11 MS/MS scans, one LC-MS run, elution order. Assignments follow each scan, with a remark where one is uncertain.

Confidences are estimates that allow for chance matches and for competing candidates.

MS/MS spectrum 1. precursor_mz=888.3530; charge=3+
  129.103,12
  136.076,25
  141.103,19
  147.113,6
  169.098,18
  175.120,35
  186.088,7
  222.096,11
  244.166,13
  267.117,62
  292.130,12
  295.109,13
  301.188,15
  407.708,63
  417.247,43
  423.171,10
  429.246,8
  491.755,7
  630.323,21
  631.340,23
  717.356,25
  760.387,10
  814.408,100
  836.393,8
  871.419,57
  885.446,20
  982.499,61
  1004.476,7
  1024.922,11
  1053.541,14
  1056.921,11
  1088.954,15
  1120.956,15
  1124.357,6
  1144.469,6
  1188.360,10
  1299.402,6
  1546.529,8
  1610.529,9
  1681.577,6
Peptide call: MYQGAGGDM[+15.9949]GGAMDDDAPAPSGGSGAGPK + a sodium ion in place of a proton (+21.982 Da) (site open)
Probability correct: 20%
Competing matches: MYQGAGGDMGGAM[+15.9949]DDDAPAPSGGSGAGPK + a sodium ion in place of a proton (+21.982 Da) (site open), probability 20%
Too few site-determining ions to place the modification firmly.
Labelled peaks under the best match: 129.10: y1-H2O | 136.08: immonium Y | 141.10: int(AP-CO) | 147.11: y1 | 169.10: int(AP) | 186.09: int(QG) | 244.17: y2 | 267.12: a2 | 292.13: int(YQ) | 295.11: b2 | 301.19: y3 | 407.71: y10^2+ | 423.17: b3 | 429.25: y5 | 491.76: y12^2+ | 630.32: y8 | 717.36: y9 | 814.41: y10 | 885.45: y11 | 982.50: y12 | 1024.92: y24-CH4SO^2+ | 1053.54: y13 | 1056.92: y24^2+ | 1088.95: y26-CH4SO^2+ | 1120.96: y26^2+ | 1546.53: b16-CH4SO | 1610.53: b16 | 1681.58: b17

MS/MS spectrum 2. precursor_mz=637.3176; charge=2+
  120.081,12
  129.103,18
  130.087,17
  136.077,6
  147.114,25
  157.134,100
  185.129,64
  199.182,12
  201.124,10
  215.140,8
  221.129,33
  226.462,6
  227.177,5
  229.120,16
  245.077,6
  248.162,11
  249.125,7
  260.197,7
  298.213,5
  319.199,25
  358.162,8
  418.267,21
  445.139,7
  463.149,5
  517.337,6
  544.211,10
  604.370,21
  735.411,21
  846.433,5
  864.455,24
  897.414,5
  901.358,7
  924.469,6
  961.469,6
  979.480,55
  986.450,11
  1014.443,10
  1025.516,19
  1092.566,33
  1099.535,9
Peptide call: TFTEEAEALLK plus a sodium ion in place of a proton (+21.982 Da), site not determined
Probability correct: 90%
Labelled peaks: 120.08: immonium F | 129.10: y1-H2O | 130.09: y1-NH3 | 147.11: y1 | 221.13: a2 | 249.13: b2 | 260.20: y2 | 298.21: int(ALL) | 901.36: b8 | 924.47: y8 | 986.45: a9 | 1014.44: b9 | 1025.52: y9

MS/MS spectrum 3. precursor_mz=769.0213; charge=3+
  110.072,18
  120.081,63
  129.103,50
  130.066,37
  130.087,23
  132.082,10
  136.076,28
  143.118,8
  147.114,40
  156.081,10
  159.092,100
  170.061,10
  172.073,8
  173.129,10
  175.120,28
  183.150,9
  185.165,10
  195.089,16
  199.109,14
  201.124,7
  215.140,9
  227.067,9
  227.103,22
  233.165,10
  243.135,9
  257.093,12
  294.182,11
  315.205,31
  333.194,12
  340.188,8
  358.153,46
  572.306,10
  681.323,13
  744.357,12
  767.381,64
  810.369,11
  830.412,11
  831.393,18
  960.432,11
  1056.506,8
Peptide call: MGINPIMMSAGELESGN[+0.9840]AGEPAK
Probability correct: 85%
Error: -0.7 ppm | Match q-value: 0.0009
Labelled peaks: 129.10: y1-H2O | 130.09: y1-NH3 | 147.11: y1 | 201.12: y2-NH3 | 315.21: y3 | 572.31: y6 | 744.36: y8 | 831.39: y9 | 960.43: y10

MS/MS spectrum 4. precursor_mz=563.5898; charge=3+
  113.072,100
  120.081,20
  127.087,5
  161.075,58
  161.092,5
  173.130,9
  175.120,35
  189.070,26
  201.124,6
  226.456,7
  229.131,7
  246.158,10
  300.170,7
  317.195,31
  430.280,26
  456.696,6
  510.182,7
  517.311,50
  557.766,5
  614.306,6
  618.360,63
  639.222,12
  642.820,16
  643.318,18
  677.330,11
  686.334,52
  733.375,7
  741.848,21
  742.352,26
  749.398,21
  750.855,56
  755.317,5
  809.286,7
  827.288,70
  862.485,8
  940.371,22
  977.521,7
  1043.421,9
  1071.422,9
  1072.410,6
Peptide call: GMESGIDDIMTSLAAR plus a sodium ion in place of a proton (+21.982 Da), site not determined
Probability correct: 90%
Labelled peaks: 161.08: a2 | 173.13: int(SL-CO) | 175.12: y1 | 189.07: b2 | 201.12: int(SL) | 229.13: y2-NH3 | 246.16: y2 | 300.17: y3-NH3 | 317.20: y3 | 430.28: y4 | 517.31: y5 | 557.77: y10^2+ | 614.31: y11^2+ | 618.36: y6 | 642.82: y12^2+ | 643.32: y12^2+ isotope | 677.33: y13-H2O^2+ | 686.33: y13^2+ | 741.85: y14-H2O^2+ | 742.35: y14-H2O^2+ isotope | 749.40: y7 | 750.86: y14^2+ | 809.29: b8-H2O | 827.29: b8 | 862.49: y8 | 940.37: b9 | 977.52: y9 | 1043.42: a10 | 1071.42: b10

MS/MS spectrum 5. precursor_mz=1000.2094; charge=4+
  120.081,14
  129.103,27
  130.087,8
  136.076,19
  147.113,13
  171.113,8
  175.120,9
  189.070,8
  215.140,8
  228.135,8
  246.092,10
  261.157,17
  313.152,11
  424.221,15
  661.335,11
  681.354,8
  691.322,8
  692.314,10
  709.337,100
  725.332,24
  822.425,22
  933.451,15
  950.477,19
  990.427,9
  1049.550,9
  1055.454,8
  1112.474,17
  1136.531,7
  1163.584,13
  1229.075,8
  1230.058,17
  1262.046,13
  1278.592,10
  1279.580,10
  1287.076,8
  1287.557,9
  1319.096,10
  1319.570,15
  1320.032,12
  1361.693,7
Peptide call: MGGTTQYTVNNQM[+15.9949]VNATLMNIADNPTNVQLPGMYNK and a potassium ion in place of a proton (+37.956 Da), position not fixed by the fragments
Probability correct: 35%
Labelled peaks: 129.10: y1-H2O | 130.09: y1-NH3 | 136.08: immonium Y | 147.11: y1 | 189.07: b2 | 215.14: int(TL) | 228.14: int(NI) | 246.09: b3 | 261.16: y2 | 313.15: int(NPT) | 424.22: y3 | 681.35: y12^2+ | 692.31: y6-NH3 | 709.34: y6 | 822.43: y7 | 933.45: y8-NH3 | 950.48: y8 | 1049.55: y9 | 1136.53: y20^2+ | 1163.58: y10 | 1229.08: y22^2+ | 1361.69: y12

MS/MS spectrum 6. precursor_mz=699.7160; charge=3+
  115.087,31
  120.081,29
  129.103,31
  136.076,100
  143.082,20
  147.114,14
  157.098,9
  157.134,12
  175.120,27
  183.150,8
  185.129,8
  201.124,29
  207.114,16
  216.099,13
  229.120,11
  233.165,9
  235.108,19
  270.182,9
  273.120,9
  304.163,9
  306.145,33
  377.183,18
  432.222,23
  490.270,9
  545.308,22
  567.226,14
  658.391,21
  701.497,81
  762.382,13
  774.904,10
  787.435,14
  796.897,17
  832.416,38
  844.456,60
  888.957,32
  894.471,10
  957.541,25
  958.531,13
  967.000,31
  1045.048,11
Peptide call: none found

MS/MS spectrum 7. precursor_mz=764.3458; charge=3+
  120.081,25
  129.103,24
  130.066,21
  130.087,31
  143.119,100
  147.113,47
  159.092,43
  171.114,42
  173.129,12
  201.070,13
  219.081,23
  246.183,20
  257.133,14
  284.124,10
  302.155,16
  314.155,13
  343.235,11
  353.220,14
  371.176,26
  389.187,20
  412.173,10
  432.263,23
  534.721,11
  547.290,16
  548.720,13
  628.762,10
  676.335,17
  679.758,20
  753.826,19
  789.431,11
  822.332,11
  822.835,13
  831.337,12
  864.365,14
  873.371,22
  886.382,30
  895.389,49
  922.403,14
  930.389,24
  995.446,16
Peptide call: GLMSLPADGSESTAFIEDWVK plus a potassium ion in place of a proton (+37.956 Da), site not determined
Probability correct: 40%
Labelled peaks: 120.08: immonium F | 129.10: y1-H2O | 130.09: y1-NH3 | 143.12: a2 | 147.11: y1 | 159.09: immonium W | 171.11: b2 | 201.07: int(MS-H2O) | 219.08: int(MS) | 246.18: y2 | 302.16: b3 | 371.18: b4-H2O | 389.19: b4 | 432.26: y3 | 547.29: y4 | 676.34: y5 | 886.38: y16-H2O^2+ | 895.39: y16^2+ | 995.45: y18^2+

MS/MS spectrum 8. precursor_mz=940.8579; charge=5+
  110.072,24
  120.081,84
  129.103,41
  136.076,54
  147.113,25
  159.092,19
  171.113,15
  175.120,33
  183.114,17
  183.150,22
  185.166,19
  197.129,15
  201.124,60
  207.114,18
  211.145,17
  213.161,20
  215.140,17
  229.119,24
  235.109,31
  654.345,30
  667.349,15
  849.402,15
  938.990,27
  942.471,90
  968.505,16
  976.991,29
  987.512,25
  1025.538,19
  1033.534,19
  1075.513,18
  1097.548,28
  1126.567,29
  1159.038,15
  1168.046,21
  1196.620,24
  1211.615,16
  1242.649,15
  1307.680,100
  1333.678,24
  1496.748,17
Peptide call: EVADYLGTRHHEFHFT[-18.0106]VQEGIDALDEVIYHVETYDVTTIR
Probability correct: 10%
Competing matches: EVADYLGT[-18.0106]RHHEFHFTVQEGIDALDEVIYHVETYDVTTIR, probability 10%; EVAD[-18.0106]YLGTRHHEFHFTVQEGIDALDEVIYHVETYDVTTIR, probability 10%; EVADYLGTRHHE[-18.0106]FHFTVQEGIDALDEVIYHVETYDVTTIR, probability 5%
Too few site-determining ions to place the modification firmly.
Labelled peaks under the best match: 110.07: immonium H | 120.08: immonium F | 136.08: immonium Y | 171.11: int(VA) | 175.12: y1 | 183.11: int(T[-18.0106]V) | 185.17: int(VI-CO) | 197.13: int(TI-H2O) | 201.12: a2 | 213.16: int(VI) | 215.14: int(TI) | 229.12: b2 | 667.35: y11^2+ | 849.40: b8 | 968.51: y8 | 976.99: y16^2+ | 1033.53: y17^2+ | 1075.51: b18^2+ | 1097.55: y9 | 1126.57: y19^2+ | 1196.62: y10 | 1211.62: y21^2+ | 1333.68: y11 | 1496.75: y12

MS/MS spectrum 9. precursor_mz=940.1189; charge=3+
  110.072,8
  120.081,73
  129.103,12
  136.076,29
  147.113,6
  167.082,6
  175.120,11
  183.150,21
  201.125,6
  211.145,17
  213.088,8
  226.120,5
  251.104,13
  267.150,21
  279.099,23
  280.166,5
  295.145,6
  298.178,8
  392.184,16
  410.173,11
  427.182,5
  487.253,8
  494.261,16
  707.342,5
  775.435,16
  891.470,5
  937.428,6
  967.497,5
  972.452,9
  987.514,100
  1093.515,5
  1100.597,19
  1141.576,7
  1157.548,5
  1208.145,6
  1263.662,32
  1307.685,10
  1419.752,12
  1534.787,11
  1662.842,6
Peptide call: DYLIAEGLPDVDISTTGVSSFEGPEGK + a sodium ion in place of a proton (+21.982 Da) (site open)
Probability correct: 40%
Labelled peaks: 120.08: immonium F | 129.10: y1-H2O | 136.08: immonium Y | 147.11: y1 | 251.10: a2 | 279.10: b2 | 392.18: b3 | 487.25: y5 | 937.43: y9 | 972.45: y19^2+ | 1093.52: y11 | 1157.55: y23^2+

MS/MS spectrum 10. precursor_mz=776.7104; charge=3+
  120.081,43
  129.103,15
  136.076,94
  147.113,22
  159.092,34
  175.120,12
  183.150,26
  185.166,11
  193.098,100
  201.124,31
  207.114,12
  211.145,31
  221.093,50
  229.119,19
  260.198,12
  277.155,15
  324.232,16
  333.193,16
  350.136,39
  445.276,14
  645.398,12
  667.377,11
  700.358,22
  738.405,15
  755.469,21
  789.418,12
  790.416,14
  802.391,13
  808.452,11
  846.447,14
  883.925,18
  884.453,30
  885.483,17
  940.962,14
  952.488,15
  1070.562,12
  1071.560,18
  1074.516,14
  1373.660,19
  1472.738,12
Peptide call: GYEVLYMVDAIDEYSIGQLK with a sodium ion in place of a proton (+21.982 Da) (unlocalised)
Probability correct: 90%
Labelled peaks: 129.10: y1-H2O | 136.08: immonium Y | 147.11: y1 | 193.10: a2 | 201.12: int(SI) | 221.09: b2 | 229.12: int(EV) | 260.20: y2 | 277.16: int(LY) | 350.14: b3 | 445.28: y4 | 645.40: y6 | 802.39: y14^2+ | 808.45: y7 | 883.93: y15^2+ | 1074.52: y9 | 1373.66: y12 | 1472.74: y13

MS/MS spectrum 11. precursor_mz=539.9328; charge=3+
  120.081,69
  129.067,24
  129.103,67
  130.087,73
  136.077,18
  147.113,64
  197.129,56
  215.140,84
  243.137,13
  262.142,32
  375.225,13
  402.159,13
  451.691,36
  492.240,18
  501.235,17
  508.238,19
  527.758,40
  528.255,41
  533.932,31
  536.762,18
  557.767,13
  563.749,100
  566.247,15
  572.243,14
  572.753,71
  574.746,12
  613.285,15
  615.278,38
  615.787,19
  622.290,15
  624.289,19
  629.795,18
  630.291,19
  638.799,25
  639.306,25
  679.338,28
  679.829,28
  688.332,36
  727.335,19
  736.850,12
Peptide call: EIVFNFAAVDVLDK and a calcium ion in place of two protons (+37.947 Da), position not fixed by the fragments
Probability correct: 40%
Labelled peaks: 120.08: immonium F | 129.10: y1-H2O | 130.09: y1-NH3 | 147.11: y1 | 215.14: a2 | 243.14: b2 | 262.14: y2 | 375.23: y3 | 508.24: y9^2+ | 533.93: prec-H2O^3+ | 629.80: y11-H2O^2+ | 630.29: y11-NH3^2+ | 638.80: y11^2+ | 639.31: y11^2+ isotope | 679.34: y12-H2O^2+ | 679.83: y12-NH3^2+ | 688.33: y12^2+

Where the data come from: The protease used was trypsin. The fragmentation method was HCD.